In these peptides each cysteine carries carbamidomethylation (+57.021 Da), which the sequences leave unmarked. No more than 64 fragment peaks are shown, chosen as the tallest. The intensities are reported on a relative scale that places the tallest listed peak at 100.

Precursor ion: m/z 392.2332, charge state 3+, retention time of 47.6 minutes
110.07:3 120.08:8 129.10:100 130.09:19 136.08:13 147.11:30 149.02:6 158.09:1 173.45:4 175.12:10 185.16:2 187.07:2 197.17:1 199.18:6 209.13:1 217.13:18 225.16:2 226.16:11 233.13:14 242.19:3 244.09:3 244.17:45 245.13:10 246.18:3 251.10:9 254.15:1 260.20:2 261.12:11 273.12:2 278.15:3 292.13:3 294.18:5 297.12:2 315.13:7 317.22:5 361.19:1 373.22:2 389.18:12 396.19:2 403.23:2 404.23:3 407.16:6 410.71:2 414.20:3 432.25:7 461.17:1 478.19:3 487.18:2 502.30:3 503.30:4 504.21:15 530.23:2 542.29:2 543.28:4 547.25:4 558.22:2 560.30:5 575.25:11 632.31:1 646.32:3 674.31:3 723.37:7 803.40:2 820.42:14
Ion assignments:
* 129.10 = y1-H2O+
* 130.09 = y1-NH3+
* 136.08 = immonium Y
* 147.11 = y1+
* 199.18 = a2+
* 246.18 = y2+
* 315.13 = QDA internal
* 317.22 = y3+
* 389.18 = PYQ internal
* 407.16 = YQD internal
* 410.71 = y7++
* 414.20 = QDAV internal
* 432.25 = y4+
* 478.19 = YQDA internal
* 502.30 = LKPY internal
* 504.21 = PYQD internal
* 542.29 = y5-H2O+
* 543.28 = y5-NH3+
* 560.30 = y5+
* 575.25 = PYQDA internal
* 674.31 = PYQDAV internal
* 723.37 = y6+
* 803.40 = y7-NH3+
* 820.42 = y7+
Matches:
* ILKPYQDAVK (99%)
Modifications: none; Chemical formula: C55H91N13O15; Monoisotopic mass: 1173.6758 Da; Mass error: +1.7 ppm; Share of listed intensity explained: 57%; Protein: Fusobacterium outer membrane protein family (HMPREF0397_1154, D5RD69); Taxon: Fusobacterium nucleatum; Measured neutral mass: 1173.678 Da

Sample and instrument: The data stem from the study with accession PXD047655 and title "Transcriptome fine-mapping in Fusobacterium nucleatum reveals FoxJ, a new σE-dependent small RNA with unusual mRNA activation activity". The sample under study is from Fusobacterium nucleatum subsp. nucleatum ATCC 23726. Sample details: strain: ATCC 23726; material: cells; genome: NZ_CP028109.1. The enzyme used for digestion was trypsin. Acquisition: HCD on Orbitrap Fusion.